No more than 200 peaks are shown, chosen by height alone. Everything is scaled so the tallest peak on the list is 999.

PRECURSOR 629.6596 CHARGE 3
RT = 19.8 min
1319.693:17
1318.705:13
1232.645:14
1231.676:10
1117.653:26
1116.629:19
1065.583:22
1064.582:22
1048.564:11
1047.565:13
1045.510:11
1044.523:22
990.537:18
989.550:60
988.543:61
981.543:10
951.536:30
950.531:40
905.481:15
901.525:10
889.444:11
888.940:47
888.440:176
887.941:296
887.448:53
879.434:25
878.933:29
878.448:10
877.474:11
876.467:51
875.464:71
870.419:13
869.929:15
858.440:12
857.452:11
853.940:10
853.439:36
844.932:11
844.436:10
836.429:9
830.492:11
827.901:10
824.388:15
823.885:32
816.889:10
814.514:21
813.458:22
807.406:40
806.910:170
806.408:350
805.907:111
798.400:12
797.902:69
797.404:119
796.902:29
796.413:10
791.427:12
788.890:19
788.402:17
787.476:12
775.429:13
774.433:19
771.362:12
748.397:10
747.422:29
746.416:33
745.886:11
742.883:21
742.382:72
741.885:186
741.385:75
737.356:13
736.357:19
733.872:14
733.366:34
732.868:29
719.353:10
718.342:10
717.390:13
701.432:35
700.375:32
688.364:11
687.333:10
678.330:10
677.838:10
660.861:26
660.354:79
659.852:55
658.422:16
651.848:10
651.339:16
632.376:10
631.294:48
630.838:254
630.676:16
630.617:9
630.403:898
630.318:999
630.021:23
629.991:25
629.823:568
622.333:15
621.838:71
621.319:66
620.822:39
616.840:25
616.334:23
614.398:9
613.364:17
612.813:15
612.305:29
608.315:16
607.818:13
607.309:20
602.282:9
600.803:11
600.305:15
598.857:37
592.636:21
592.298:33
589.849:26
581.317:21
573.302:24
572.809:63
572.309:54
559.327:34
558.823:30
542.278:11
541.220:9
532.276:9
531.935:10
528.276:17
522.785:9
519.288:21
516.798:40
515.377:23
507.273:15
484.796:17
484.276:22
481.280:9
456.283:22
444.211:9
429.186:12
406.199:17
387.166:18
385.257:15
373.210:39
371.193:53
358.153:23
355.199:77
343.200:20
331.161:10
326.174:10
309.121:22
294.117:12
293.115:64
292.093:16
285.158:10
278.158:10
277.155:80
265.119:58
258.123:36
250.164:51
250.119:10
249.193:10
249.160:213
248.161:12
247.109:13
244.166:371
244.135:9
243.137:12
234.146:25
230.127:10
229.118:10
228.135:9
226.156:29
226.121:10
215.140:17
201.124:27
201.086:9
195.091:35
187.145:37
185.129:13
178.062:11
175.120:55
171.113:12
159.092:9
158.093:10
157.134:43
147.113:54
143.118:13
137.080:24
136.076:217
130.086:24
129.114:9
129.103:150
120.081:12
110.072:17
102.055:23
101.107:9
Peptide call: IYEYSDKLENIRESK (very high, 99%)
Molecular formula: C83H131N21O29
Mass error: +7.8 ppm
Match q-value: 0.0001
Source protein: Conserved hypothetical archaeal protein (MMP0465, Q6M008)
Order not fixed by the main ion series: I1-Y2, R12-E13
Assigned peaks: [(147.113, "y1"), (234.146, "y2"), (519.288, "y4"), (632.376, "y5"), (746.416, "y6"), (875.464, "y7"), (988.543, "y8"), (1116.629, "y9"), (558.823, "y9^2"), (1231.676, "y10"), (616.334, "y10^2"), (1318.705, "y11"), (659.852, "y11^2"), (741.385, "y12^2"), (805.907, "y13^2"), (277.155, "b2"), (406.199, "b3"), (129.103, "y1-H2O"), (130.086, "y1-NH3"), (857.452, "y7-H2O"), (858.440, "y7-NH3"), (651.339, "y11-NH3^2"), (732.868, "y12-NH3^2"), (796.902, "y13-H2O^2"), (878.933, "y14-NH3^2"), (249.160, "a2"), (331.161, "SDK internal"), (101.107, "imm(K)"), (102.055, "imm(E)"), (129.114, "imm(R)"), (136.076, "imm(Y)"), (137.080, "imm(Y)+i"), (250.164, "a2+i"), (278.158, "b2+i"), (559.327, "y9^2+i"), (616.840, "y10^2+i"), (660.354, "y11^2+i"), (660.861, "y11^2+2i"), (733.366, "y12-NH3^2+i"), (733.872, "y12-NH3^2+2i"), (747.422, "y6+i"), (876.467, "y7+i"), (877.474, "y7+2i"), (879.434, "y14-NH3^2+i"), (989.550, "y8+i")]

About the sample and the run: Species listed for the study: Nitratidesulfovibrio vulgaris str. Hildenborough and Methanococcus maripaludis S2. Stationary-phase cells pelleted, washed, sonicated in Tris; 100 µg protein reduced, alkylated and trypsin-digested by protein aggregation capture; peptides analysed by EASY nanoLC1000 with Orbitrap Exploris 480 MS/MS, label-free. Conditions of this sample: treatment: monoculture; material: whole cells; medium: CCMA medium, anaerobic, 37 °C; time: stationary phase. Proteolytic enzyme: trypsin. Peptides were fragmented with HCD and the spectra were recorded on Orbitrap Exploris 480.